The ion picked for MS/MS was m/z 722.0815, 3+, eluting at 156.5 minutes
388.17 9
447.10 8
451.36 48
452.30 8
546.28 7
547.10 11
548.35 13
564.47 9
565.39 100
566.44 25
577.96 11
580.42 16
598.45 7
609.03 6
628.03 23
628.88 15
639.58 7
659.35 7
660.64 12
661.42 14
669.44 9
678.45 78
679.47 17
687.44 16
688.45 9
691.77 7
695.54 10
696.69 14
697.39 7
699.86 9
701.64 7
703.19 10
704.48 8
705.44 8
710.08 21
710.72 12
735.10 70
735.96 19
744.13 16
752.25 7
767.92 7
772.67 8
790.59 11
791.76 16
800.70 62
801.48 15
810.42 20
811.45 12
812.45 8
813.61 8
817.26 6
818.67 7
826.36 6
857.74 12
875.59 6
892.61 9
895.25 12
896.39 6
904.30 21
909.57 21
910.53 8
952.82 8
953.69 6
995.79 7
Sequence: NGADPELLVYTVTLINK(tmtpro) (0.99)
PTMs: a TMTpro tag on K17 | Elemental formula: C92[13C]7H163N21[15N]2O30 | Matched intensity: 52% | Protein match: FH1/FH2 domain-containing protein 1 (FHOD1, Q9Y613) | Organism: Homo sapiens | Observed mass: 2163.223 Da | Order taken from the database: N1-D4, P5-L7, T11-V12
Peaks accounted for: y1 451.36; y1 iso1 452.30; y7^2 547.10; y2-NH3 548.35; y2 565.39; y2 iso1 566.44; y3-NH3 661.42; y3 678.45; y3 iso1 679.47; b13^2 687.44; b7 697.39; b14^2 744.13; b15^2 800.70; b8 810.42; b8 iso1 811.45; b16^2 857.74; y5-NH3 875.59; y5 892.61; y13^2 904.30; b9 909.57; b9 iso1 910.53

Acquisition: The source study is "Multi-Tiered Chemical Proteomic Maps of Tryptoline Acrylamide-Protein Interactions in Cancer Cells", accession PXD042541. The biological material was derived from Homo sapiens. Conditions of this sample: strain: Ramos; material: cells. Protease used: trypsin. Acquired with CID fragmentation. Fragments were measured at unit resolution, so match them within 0.5 m/z.